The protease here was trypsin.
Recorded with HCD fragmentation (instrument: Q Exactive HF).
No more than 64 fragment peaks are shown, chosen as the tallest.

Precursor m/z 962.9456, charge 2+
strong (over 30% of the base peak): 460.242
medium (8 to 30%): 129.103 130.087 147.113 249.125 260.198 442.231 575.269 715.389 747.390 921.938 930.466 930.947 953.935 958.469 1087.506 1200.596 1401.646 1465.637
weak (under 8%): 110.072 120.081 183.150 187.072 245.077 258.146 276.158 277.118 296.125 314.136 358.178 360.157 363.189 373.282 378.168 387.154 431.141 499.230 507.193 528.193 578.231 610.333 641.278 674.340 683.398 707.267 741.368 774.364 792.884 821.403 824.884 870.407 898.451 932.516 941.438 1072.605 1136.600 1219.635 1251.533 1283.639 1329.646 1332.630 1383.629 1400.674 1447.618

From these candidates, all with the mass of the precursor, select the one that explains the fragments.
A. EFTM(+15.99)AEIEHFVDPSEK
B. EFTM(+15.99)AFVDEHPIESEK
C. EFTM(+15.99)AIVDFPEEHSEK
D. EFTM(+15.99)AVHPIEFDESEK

EFTM(+15.99)AEIEHFVDPSEK, listed as A. Matching the b and y ions to the spectrum gives 18 for A, 9 for B, 9 for C and 9 for D.

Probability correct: 0.99
Ion assignments: imm. H = 110.072; imm. F = 120.081; y1-H2O = 129.103; y1-NH3 = 130.087; y1 = 147.113; a2 = 249.125; y2-H2O = 258.146; y2 = 276.158; b2 = 277.118; internal PSE-H2O = 296.125; internal PSE = 314.136; b3-H2O = 360.157; y3 = 363.189; b3 = 378.168; y4-H2O = 442.231; y4 = 460.242; internal HFVD = 499.230; b4-H2O = 507.193; y5 = 575.269; b5-H2O = 578.231; y6 = 674.340; b6-H2O = 707.267; y13^2 = 774.364; y14-CH4SO^2 = 792.884; y7 = 821.403; y14^2 = 824.884; y8-NH3 = 941.438; prec-H2O^2 = 953.935; y8 = 958.469; y9 = 1087.506; y10 = 1200.596; b10 = 1251.533; y11 = 1329.646; y12 = 1400.674; b12-CH4SO = 1401.646; b12-H2O = 1447.618; b12 = 1465.637
Likely co-fragmented peptide: ADEDPIM(+15.99)GFHQM(+15.99)FLLK, 2+, precursor 962.46. Ions: b2 = 187.072; y2 = 260.198; y3 = 373.282; b4 = 431.141; b5 = 528.193; b6 = 641.278; y9 = 1136.600; y10 = 1283.639